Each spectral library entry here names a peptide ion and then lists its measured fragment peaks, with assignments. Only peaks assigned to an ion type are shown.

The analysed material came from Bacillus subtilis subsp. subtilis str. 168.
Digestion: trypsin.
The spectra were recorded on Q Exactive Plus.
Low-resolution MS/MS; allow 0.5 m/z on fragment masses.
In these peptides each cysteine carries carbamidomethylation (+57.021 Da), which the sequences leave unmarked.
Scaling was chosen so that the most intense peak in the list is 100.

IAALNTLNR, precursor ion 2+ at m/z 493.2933
175.12	5	y1+
185.11	25	b2+
256.28	22	b3+
503.44	17	y4+
584.28	7	b6+
599.43	22	y5-H2O+
617.37	100	y5+
618.39	24	y5+ iso1
730.52	33	y6+
731.40	12	y6+ iso1
801.70	60	y7+
802.56	23	y7+ iso1
872.60	34	y8+
873.73	5	y8+ iso1
Certainty: firm